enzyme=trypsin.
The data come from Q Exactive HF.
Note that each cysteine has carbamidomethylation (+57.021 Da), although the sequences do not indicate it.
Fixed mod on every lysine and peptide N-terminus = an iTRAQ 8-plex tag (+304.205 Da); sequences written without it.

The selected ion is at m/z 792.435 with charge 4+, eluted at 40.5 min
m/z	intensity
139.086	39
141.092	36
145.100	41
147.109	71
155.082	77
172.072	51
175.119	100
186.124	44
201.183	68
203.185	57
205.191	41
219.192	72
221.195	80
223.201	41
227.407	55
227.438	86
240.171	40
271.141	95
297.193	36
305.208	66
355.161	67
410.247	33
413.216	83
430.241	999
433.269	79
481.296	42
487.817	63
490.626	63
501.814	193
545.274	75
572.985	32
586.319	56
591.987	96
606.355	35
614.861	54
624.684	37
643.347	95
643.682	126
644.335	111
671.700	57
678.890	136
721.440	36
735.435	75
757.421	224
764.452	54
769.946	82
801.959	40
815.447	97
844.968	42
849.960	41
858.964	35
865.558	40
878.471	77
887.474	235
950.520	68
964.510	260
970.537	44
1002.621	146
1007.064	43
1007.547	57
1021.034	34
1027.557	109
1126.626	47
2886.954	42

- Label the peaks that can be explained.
  m/z 175.12: y(1) +R
m/z 430.24: y(4) +PSA
m/z 545.27: y(5) +D
m/z 644.34: y(6) +V
m/z 757.42: y(7) +L
m/z 970.54: y(9) +NV
m/z 1027.56: y(10) +G
m/z 1126.63: y(11) +V
m/z 433.27: b(1) +Q
m/z 865.56: b(2) +K
m/z 1002.62: b(3) +H
m/z 501.81: b(3)^2
m/z 614.86: b(5)^2 +PE
m/z 410.25: b(5)^3
m/z 678.89: b(6)^2 +Q
m/z 735.44: b(7)^2 +L
m/z 490.63: b(7)^3
m/z 815.45: b(8)^2 +C
m/z 858.96: b(9)^2 +S
m/z 572.99: b(9)^3
m/z 887.47: b(10)^2 +G
m/z 591.99: b(10)^3
m/z 964.51: b(12)^2 +PG
m/z 643.35: b(12)^3
m/z 413.22: y(4)-NH3
m/z 606.36: b(5)-NH3^2
m/z 849.96: b(9)-H2O^2
m/z 878.47: b(10)-H2O^2
m/z 155.08: int(GP)
m/z 172.07: int(GN)
m/z 271.14: int(VGN)
m/z 355.16: int(PEQ)
m/z 643.68: b(12)^3+i

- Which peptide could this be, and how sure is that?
  QKHPEQLCSGPGIVGNVLVDPSAR
Est. probability: 99%

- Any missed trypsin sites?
  Missed sites: 1, after K2.

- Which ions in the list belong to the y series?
  y1, y4, y5, y6, y7, y9, y10 and y11.